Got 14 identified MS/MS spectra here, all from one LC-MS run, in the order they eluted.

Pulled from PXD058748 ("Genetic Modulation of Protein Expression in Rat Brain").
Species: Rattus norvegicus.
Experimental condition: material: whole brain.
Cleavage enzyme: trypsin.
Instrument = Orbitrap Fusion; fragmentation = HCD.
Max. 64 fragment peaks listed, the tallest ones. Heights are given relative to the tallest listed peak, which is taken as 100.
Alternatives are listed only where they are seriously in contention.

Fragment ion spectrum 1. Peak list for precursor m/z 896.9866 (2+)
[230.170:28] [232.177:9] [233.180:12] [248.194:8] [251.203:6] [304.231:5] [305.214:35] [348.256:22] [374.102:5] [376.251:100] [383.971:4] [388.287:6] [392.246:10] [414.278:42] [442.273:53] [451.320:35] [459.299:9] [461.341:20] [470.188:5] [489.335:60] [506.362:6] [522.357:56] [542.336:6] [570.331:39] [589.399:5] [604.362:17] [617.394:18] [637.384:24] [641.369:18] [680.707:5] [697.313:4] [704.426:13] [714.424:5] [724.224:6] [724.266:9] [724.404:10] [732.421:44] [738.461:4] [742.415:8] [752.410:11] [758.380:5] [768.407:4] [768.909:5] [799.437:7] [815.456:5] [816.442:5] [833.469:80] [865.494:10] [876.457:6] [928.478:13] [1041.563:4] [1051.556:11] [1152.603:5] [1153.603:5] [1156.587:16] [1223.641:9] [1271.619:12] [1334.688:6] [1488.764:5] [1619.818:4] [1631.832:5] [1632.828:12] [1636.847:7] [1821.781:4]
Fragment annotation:
ion	m/z
y1+	451.320
y2+	522.357
y3+	637.384
y4+	752.410
y5+	865.494
y7+	1051.556
y8+	1152.603
y9+	1223.641
b1+	442.273
b2+	570.331
b3+	641.369
b4+	742.415
b5+	799.437
b6+	928.478
b7+	1041.563
b8+	1156.587
b9+	1271.619
b4-H2O+	724.404
a1+	414.278
a2+	542.336
a4+	714.424
tag ion	305.214
y8+ isotope	1153.603
Leading candidate: (tmtpro)-HQATGELDDAK(tmtpro)
Probability correct: 99%
Theoretical neutral mass: 1791.9612 Da | Precursor error: -1.4 ppm | Backbone bonds with an ion: 10 of 10 | Organism: Rattus norvegicus

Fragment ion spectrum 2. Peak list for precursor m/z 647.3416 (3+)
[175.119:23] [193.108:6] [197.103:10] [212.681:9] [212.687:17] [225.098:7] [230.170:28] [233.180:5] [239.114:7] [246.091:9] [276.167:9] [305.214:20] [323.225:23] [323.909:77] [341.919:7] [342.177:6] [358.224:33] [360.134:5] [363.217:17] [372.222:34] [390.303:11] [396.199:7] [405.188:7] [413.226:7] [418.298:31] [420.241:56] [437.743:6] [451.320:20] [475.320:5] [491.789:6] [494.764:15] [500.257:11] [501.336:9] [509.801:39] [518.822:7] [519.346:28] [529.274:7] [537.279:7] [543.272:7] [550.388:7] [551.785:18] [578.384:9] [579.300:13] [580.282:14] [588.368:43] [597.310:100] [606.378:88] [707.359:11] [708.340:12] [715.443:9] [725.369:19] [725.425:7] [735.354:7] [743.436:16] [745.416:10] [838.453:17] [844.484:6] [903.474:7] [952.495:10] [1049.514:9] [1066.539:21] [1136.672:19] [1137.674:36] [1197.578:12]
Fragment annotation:
ion	m/z
y1+	175.119
y2+	276.167
y3+	413.226
y4+	500.257
y5+	597.310
y6+	725.369
y7+	838.453
y8+	952.495
y9+	1066.539
y10+	1197.578
b1+	418.298
b2+	519.346
b3+	606.378
b4+	743.436
b4++	372.222
b5++	437.743
b6++	494.764
b7++	551.785
y3-NH3+	396.199
y5-H2O+	579.300
y5-NH3+	580.282
y6-H2O+	707.359
y6-NH3+	708.340
y9-NH3+	1049.514
b2-H2O+	501.336
b3-H2O+	588.368
b4-H2O+	725.425
b4-H2O++	363.217
b7-NH3++	543.272
a1+	390.303
a3+	578.384
a4+	715.443
int. SH-CO	197.103
int. SH	225.098
int. HT	239.114
int. MN	246.091
int. NNL	342.177
int. MNN	360.134
tag ion	305.214
Leading candidate: (tmtpro)-LTSHMNNLQPSHTR
Probability correct: 99%
Theoretical neutral mass: 1939.0019 Da | Precursor error: +0.6 ppm | Backbone bonds with an ion: 13 of 13

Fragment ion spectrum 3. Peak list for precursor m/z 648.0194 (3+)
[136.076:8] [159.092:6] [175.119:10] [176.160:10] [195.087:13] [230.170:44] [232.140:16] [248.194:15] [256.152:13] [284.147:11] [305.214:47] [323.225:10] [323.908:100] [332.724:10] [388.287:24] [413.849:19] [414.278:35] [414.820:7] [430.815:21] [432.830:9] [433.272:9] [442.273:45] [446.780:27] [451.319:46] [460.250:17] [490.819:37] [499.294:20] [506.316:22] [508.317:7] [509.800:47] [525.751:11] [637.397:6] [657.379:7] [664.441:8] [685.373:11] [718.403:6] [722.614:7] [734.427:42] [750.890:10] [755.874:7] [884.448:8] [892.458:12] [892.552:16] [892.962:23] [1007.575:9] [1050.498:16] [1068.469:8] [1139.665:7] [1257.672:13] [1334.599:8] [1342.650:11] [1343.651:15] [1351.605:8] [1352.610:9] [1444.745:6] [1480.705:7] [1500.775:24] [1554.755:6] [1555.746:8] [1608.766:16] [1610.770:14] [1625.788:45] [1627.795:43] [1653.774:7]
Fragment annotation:
ion	m/z
y1+	451.319
y3+	664.441
y3++	332.724
y5+	892.552
y5++	446.780
y6+	1007.575
y8+	1257.672
y10+	1500.775
y10++	750.890
b1+	442.273
b2+	499.294
b3+	685.373
b6+	1050.498
b6++	525.751
a1+	414.278
a3+	657.379
immonium Y	136.076
immonium W	159.092
tag ion	305.214
Leading candidate: (tmtpro)-HGWSYDVEGRK(tmtpro)
Probability correct: 99%
Theoretical neutral mass: 1941.0354 Da | Precursor error: +0.5 ppm | Backbone bonds with an ion: 7 of 10 | Organism: Rattus norvegicus

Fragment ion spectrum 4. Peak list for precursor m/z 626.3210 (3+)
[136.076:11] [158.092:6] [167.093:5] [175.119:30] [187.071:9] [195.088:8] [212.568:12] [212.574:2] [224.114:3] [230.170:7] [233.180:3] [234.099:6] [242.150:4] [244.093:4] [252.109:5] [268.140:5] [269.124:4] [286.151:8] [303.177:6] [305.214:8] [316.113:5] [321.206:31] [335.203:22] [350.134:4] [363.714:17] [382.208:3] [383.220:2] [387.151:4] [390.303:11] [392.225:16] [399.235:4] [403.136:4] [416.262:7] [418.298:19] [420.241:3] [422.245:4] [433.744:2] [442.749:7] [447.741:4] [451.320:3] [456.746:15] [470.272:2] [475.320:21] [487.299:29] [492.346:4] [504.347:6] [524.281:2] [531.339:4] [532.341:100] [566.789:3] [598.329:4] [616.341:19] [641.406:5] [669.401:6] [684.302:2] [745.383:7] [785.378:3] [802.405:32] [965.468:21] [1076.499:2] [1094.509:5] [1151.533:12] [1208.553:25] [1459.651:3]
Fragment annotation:
ion	m/z
y1+	175.119
y2+	303.177
y3+	416.262
y4+	487.299
y5+	616.341
y6+	745.383
y7+	802.405
y8+	965.468
y9+	1094.509
y10+	1151.533
y11+	1208.553
y14+	1459.651
b1+	418.298
b2+	475.320
b3+	532.341
b4+	669.401
b4++	335.203
b5++	363.714
b6++	392.225
b7++	456.746
b9++	566.789
y1-NH3+	158.092
y2-NH3+	286.151
y3-NH3+	399.235
y4-NH3+	470.272
y5-H2O+	598.329
y7-NH3+	785.378
y9-H2O+	1076.499
b6-H2O++	383.220
b7-H2O++	447.741
a1+	390.303
a3+	504.347
a4+	641.406
int. GH-CO	167.093
int. GE	187.071
int. GH	195.088
int. LQ	242.150
int. GGE	244.093
int. GGH	252.109
int. GEE	316.113
int. GEY	350.134
int. GEEA	387.151
immonium Y	136.076
tag ion	305.214
Leading candidate: (tmtpro)-IGGHGGEYGEEALQR
Probability correct: 99%
Theoretical neutral mass: 1875.9400 Da | Precursor error: +0.6 ppm | Backbone bonds with an ion: 14 of 14

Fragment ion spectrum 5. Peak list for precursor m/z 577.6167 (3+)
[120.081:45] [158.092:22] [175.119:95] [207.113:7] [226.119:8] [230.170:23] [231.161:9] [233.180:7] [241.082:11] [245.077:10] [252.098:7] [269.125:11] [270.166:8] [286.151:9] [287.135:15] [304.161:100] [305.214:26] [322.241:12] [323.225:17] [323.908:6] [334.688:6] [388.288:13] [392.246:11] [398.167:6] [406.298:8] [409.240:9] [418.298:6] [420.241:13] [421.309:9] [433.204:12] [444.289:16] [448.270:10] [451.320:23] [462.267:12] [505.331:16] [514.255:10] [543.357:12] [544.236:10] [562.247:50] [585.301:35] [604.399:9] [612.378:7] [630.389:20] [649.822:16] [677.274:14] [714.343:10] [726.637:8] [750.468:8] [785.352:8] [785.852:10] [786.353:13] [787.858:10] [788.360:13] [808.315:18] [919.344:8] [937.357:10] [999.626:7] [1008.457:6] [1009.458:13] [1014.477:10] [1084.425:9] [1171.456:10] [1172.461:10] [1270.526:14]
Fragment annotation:
ion	m/z
y1+	175.119
y2+	304.161
y3+	433.204
y4+	562.247
y5+	677.274
y6+	808.315
y7+	937.357
y8+	1084.425
y9+	1171.456
y10+	1270.526
b1++	231.161
b5++	462.267
b7++	585.301
b8++	649.822
b9++	714.343
y1-NH3+	158.092
y2-H2O+	286.151
y2-NH3+	287.135
y4-H2O+	544.236
y7-H2O+	919.344
b2-NH3+	543.357
b3-NH3+	630.389
int. DE	245.077
immonium F	120.081
tag ion	305.214
y9+ isotope	1172.461
Leading candidate: (tmtpro)-RVSFEMDEEER
Probability correct: 99%
Theoretical neutral mass: 1729.8266 Da | Precursor error: +1.0 ppm | Backbone bonds with an ion: 10 of 10 | Organism: Rattus norvegicus

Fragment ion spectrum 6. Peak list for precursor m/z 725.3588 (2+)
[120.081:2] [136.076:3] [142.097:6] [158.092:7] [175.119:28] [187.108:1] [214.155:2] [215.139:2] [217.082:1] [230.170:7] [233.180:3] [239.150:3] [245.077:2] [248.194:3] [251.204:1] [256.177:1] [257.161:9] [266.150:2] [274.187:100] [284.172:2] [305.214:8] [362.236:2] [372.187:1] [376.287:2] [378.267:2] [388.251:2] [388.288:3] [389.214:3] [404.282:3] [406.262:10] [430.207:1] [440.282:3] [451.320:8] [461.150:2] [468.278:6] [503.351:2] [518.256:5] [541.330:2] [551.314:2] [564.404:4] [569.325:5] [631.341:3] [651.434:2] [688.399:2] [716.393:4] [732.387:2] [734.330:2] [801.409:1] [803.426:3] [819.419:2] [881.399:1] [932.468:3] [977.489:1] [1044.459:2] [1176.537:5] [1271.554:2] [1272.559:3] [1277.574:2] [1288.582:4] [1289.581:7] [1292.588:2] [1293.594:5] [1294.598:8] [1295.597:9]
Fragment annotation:
ion	m/z
y1+	175.119
y2+	274.187
y3+	389.214
y4+	518.256
y6+	734.330
y7+	881.399
y8+	1044.459
b1+	406.262
b2+	569.325
b3+	716.393
b4+	803.426
b5+	932.468
b7+	1176.537
y1-NH3+	158.092
y2-H2O+	256.177
y2-NH3+	257.161
y3-NH3+	372.187
b2-H2O+	551.314
a1+	378.267
a2+	541.330
a3+	688.399
int. SE	217.082
int. ED	245.077
int. SEED	461.150
immonium F	120.081
immonium Y	136.076
tag ion	305.214
Leading candidate: (tmtpro)-TYFSEEDVR
Probability correct: 90%
Theoretical neutral mass: 1448.7108 Da | Precursor error: -5.4 ppm | Backbone bonds with an ion: 8 of 8 | Organism: Rattus norvegicus

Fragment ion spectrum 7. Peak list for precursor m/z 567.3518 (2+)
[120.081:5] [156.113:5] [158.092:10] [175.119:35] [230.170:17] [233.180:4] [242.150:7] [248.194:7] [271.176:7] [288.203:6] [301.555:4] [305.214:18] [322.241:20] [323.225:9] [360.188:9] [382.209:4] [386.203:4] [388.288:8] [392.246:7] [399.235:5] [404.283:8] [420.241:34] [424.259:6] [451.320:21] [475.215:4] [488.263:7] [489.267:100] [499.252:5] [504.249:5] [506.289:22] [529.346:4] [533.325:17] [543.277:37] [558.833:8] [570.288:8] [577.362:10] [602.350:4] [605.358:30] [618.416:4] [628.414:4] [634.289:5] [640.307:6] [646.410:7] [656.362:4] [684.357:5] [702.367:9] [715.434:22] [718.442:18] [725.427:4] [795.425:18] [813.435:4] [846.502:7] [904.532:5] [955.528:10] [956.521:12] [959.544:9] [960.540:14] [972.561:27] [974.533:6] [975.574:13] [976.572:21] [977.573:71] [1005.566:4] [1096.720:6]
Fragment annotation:
ion	m/z
y1+	175.119
y2+	288.203
y4+	529.346
y5+	628.414
b1+	392.246
b2+	506.289
b3+	605.358
b4+	718.442
b5+	846.502
y1-NH3+	158.092
y2-NH3+	271.176
y3-NH3+	399.235
y6-NH3+	725.427
b2-NH3+	489.267
a3+	577.362
tag ion	305.214
Leading candidate: (tmtpro)-SNVLQLR
Probability correct: 98%
Theoretical neutral mass: 1132.6889 Da | Precursor error: +0.1 ppm | Backbone bonds with an ion: 6 of 6 | Organism: Rattus norvegicus

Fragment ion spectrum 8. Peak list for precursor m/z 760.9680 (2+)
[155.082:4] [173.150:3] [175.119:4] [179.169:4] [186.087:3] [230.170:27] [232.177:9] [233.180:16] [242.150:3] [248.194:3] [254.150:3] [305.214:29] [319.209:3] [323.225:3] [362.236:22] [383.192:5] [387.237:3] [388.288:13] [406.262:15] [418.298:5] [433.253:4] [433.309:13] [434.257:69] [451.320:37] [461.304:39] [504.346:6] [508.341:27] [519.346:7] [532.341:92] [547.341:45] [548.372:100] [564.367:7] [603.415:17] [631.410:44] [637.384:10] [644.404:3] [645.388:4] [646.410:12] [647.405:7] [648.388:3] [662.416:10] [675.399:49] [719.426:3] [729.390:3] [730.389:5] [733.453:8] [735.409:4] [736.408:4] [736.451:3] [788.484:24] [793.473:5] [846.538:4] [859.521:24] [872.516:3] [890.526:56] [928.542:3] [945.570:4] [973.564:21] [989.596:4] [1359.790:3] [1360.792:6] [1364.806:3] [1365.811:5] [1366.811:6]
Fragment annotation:
ion	m/z
y1+	451.320
y2+	548.372
y3+	662.416
y4+	733.453
y5+	846.538
b1+	418.298
b2+	547.341
b3+	675.399
b4+	788.484
b5+	859.521
b6+	973.564
y1-H2O+	433.309
y3-H2O+	644.404
y3-NH3+	645.388
a2+	519.346
a3+	647.405
a6+	945.570
tag ion	305.214
Leading candidate: (tmtpro)-IEQLANPK(tmtpro)
Probability correct: 99%
Theoretical neutral mass: 1519.9219 Da | Precursor error: -0.3 ppm | Backbone bonds with an ion: 7 of 7

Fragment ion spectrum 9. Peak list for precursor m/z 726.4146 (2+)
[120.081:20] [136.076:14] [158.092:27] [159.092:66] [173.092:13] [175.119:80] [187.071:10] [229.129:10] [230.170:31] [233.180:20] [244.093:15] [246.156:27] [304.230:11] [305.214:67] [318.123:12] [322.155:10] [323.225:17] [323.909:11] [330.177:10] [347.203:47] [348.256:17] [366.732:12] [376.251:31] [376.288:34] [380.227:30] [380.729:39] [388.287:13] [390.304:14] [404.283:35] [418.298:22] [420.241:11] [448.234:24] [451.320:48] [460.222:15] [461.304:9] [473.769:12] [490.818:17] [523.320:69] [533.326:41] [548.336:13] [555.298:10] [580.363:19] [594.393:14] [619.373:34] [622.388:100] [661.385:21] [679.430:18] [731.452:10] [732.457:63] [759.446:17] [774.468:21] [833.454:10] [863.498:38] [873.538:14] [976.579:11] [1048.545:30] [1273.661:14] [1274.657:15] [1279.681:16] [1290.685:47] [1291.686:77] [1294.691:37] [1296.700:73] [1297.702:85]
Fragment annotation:
ion	m/z
y1+	175.119
y2+	246.156
y3+	347.203
y7+	833.454
y10+	1048.545
b1+	404.283
b2+	461.304
b3+	548.336
b4+	619.373
b5+	732.457
b6+	863.498
b7+	976.579
y1-NH3+	158.092
y2-NH3+	229.129
y3-NH3+	330.177
a1+	376.288
tag ion	305.214
Leading candidate: (tmtpro)-VGSALMIETAR
Probability correct: 99%
Theoretical neutral mass: 1450.8138 Da | Precursor error: +0.6 ppm | Backbone bonds with an ion: 10 of 10 | Organism: Rattus norvegicus

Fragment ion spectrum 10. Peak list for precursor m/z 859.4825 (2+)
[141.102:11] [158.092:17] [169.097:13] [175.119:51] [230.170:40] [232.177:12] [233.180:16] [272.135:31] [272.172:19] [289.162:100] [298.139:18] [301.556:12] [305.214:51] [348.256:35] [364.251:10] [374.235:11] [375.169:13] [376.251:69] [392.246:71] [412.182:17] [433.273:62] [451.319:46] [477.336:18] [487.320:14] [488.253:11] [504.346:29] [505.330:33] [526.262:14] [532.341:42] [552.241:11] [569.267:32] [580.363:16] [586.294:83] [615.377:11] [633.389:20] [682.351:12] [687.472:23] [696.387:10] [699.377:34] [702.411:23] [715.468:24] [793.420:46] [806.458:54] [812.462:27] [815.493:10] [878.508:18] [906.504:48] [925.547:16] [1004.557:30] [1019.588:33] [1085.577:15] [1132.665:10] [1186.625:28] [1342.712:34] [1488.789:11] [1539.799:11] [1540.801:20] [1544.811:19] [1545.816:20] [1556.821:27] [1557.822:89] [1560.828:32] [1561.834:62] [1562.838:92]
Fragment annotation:
ion	m/z
y1+	175.119
y2+	289.162
y5+	586.294
y6+	699.377
y7+	812.462
y8+	925.547
y9+	1085.577
y10+	1186.625
y12+	1342.712
b1+	376.251
b2+	433.273
b3+	532.341
b4+	633.389
b5+	793.420
b6+	906.504
b7+	1019.588
b8+	1132.665
y1-NH3+	158.092
y2-NH3+	272.135
y5-NH3+	569.267
y6-NH3+	682.351
b4-H2O+	615.377
a1+	348.256
a3+	504.346
a6+	878.508
int. PA-CO	141.102
int. PA	169.097
int. PAE	298.139
int. TC(cam)I	375.169
int. PAEN	412.182
int. TC(cam)II	488.253
tag ion	305.214
Leading candidate: (tmtpro)-AGVTC(cam)IILPAENR
Probability correct: 99%
Theoretical neutral mass: 1716.9517 Da | Precursor error: -0.7 ppm | Backbone bonds with an ion: 10 of 12 | Organism: Rattus norvegicus

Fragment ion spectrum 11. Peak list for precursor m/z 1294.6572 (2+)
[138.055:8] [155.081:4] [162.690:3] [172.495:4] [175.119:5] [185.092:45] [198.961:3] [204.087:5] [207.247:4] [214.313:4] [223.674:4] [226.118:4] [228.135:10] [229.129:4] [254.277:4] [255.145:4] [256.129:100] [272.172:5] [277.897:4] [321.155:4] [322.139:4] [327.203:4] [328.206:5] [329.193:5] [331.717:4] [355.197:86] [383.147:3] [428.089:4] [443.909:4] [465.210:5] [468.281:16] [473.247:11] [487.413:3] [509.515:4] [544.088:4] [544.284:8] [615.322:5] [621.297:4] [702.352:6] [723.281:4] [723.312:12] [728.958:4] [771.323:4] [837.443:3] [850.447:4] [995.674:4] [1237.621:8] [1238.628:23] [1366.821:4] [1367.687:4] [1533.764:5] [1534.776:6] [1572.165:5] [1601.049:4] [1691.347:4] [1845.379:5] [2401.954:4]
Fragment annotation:
ion	m/z
y1+	175.119
y2+	272.172
y3+	329.193
y5+	473.247
y6+	544.284
y7+	615.322
y8+	702.352
y15+	1237.621
y19+	1533.764
b2+	185.092
b3+	256.129
b4+	355.197
b5+	468.281
y2-NH3+	255.145
a3+	228.135
a4+	327.203
int. GP	155.081
int. PAG	226.118
y19+ isotope	1534.776
Leading candidate: (ac)-AAAVLSGPTTGSPAGAPGGPGGLSAAGSGPR
Probability correct: 90%
Theoretical neutral mass: 2587.2990 Da | Precursor error: +0.3 ppm | Backbone bonds with an ion: 13 of 30 | Organism: Rattus norvegicus

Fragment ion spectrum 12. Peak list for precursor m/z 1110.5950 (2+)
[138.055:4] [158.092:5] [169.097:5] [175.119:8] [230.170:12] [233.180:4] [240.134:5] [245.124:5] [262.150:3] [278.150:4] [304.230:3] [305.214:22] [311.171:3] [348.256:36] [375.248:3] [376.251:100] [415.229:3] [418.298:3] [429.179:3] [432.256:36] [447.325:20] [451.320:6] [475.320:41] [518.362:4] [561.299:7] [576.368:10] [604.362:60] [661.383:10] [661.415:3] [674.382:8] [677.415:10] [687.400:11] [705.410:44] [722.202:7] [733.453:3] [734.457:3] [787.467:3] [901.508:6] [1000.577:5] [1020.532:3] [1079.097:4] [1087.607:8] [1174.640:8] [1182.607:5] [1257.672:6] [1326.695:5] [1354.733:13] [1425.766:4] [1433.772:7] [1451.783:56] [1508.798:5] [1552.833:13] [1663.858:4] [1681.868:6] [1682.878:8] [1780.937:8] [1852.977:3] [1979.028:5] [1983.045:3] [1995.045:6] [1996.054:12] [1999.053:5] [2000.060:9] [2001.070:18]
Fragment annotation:
ion	m/z
y1+	175.119
y2+	262.150
y4+	432.256
y5+	561.299
y6+	674.382
y7+	787.467
y8+	901.508
y9+	1000.577
y10+	1087.607
y11+	1174.640
b1+	376.251
b2+	475.320
b3+	604.362
b4+	705.410
y1-NH3+	158.092
y2-NH3+	245.124
y4-NH3+	415.229
y12-CH4SO+	1257.672
y13-CH4SO+	1354.733
y14-CH4SO+	1451.783
y15-CH4SO+	1552.833
y16-CH4SO+	1681.868
y17-CH4SO+	1780.937
b4-H2O+	687.400
a1+	348.256
a2+	447.325
a3+	576.368
a4+	677.415
int. PPM(ox)S	429.179
tag ion	305.214
y16-CH4SO+ isotope	1682.878
Leading candidate: (tmtpro)-AVETPPM(ox)SSVNLLEGLSR
Probability correct: 99%
Theoretical neutral mass: 2219.1792 Da | Precursor error: -1.7 ppm | Backbone bonds with an ion: 14 of 17 | Organism: Rattus norvegicus

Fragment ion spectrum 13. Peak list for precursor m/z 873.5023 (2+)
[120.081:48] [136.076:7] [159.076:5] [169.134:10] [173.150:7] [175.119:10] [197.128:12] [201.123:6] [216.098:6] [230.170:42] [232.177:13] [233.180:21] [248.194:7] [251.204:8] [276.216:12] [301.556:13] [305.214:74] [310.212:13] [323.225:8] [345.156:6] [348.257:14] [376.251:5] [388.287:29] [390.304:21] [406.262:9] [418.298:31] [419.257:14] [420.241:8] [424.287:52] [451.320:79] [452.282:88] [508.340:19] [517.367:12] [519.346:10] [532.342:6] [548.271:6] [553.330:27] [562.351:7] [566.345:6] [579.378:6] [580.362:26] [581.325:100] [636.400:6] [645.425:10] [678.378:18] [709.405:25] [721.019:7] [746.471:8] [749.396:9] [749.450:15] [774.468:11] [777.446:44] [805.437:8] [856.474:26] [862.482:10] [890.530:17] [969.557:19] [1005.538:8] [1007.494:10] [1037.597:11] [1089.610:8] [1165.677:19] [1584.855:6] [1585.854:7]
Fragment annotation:
ion	m/z
y1+	451.320
y2+	580.362
y3+	709.405
y4+	856.474
y5+	969.557
y7+	1165.677
b1+	452.282
b2+	581.325
b3+	678.378
b4+	777.446
b5+	890.530
b6+	1037.597
y2-H2O+	562.351
a1+	424.287
a2+	553.330
a4+	749.450
int. PV-CO	169.134
int. PV	197.128
int. PVL	310.212
immonium F	120.081
tag ion	305.214
Leading candidate: (tmtpro)-FEPVLFEEK(tmtpro)
Probability correct: 99%
Theoretical neutral mass: 1744.9897 Da | Precursor error: +0.2 ppm | Backbone bonds with an ion: 8 of 8 | Organism: Rattus norvegicus

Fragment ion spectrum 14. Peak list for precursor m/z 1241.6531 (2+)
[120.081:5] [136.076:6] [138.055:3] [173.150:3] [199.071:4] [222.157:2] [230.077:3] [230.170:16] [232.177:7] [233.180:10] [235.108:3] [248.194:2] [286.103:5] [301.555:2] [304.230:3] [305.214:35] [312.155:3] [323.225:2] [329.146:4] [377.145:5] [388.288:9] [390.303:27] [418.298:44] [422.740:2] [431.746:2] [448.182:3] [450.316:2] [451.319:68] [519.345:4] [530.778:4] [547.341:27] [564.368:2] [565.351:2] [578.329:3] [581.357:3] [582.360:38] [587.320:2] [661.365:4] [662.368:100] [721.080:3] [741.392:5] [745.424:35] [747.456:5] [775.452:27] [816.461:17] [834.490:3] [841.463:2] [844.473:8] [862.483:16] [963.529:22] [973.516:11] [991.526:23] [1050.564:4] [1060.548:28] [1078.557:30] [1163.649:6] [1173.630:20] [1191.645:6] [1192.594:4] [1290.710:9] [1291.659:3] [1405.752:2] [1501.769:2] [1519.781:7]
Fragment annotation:
ion	m/z
y1+	451.319
y2+	582.360
y3+	745.424
y4+	816.461
y5+	963.529
y7+	1192.594
y8+	1291.659
b1+	418.298
b2+	547.341
b3+	662.368
b4+	775.452
b5+	862.483
b6+	991.526
b7+	1078.557
b8+	1191.645
b9+	1290.710
b11+	1519.781
b5-H2O+	844.473
b6-H2O+	973.516
b7-H2O+	1060.548
b8-H2O+	1173.630
b11-H2O+	1501.769
a1+	390.303
a2+	519.345
a4+	747.456
a5+	834.490
a7+	1050.564
a8+	1163.649
int. ND	230.077
int. AY	235.108
int. VND	329.146
int. NDF	377.145
int. NDFA	448.182
immonium F	120.081
immonium Y	136.076
tag ion	305.214
Leading candidate: (tmtpro)-LEDLSESIVNDFAYMK(tmtpro)
Probability correct: 99%
Theoretical neutral mass: 2481.2958 Da | Precursor error: -1.7 ppm | Backbone bonds with an ion: 14 of 15 | Organism: Rattus norvegicus